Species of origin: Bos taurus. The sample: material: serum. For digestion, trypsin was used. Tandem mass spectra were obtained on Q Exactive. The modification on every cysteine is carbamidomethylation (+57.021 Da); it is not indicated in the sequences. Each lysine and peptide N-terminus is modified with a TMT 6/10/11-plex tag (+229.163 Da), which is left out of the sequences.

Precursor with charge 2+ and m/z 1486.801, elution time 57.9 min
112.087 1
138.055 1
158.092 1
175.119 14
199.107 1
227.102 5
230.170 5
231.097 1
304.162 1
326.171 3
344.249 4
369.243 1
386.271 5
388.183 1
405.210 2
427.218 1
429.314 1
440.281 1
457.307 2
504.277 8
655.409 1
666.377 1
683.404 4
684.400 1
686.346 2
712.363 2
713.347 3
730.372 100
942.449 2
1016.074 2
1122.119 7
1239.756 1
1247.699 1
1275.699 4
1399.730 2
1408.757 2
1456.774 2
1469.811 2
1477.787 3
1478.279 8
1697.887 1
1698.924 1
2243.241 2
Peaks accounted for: 175.12 is y(1) +R, 304.16 is y(2) +E, 405.21 is y(3) +T, 504.28 is y(4) +V, 730.37 is y(6) +PE, 942.45 is y(8) +PD, 1469.81 is y(11) +VAK, 1697.89 is y(14) +GGN, 386.27 is b(1) +R, 457.31 is b(2) +A, 683.40 is b(4) +PE, 1275.70 is b(10), 1016.07 is b(16)++, 2243.24 is b(18) +PD, 1122.12 is b(18)++, 1399.73 is b(23)++, 158.09 is y(1)-NH3, 388.18 is y(3)-NH3, 712.36 is y(6)-H2O, 713.35 is y(6)-NH3, 440.28 is b(2)-NH3, 666.38 is b(4)-NH3, 429.31 is a(2), 655.41 is a(4), 1247.70 is a(10), 1477.79 is precursor-H2O++, 1478.28 is precursor-NH3++, 199.11 is int PE-CO, 227.10 is int PE, 231.10 is int TE, 326.17 is int PEV, 427.22 is int PEVT, 112.09 is imm. R-NH3, 230.17 is intact tag
Candidate: RAPELGHGVEGGNVAKPDPEVTER [90%]
Chemical formula: C122[13C]8H212N36[15N]2O41; Calculated mass: 2971.5881 Da; Intensity explained: 92%; Bonds covered: 11 of 23; Protein: Hemopexin (HPX, Q3SZV7); Protein positions: 28-51; Species: Bos taurus; Cleavage: one end was not made by the enzyme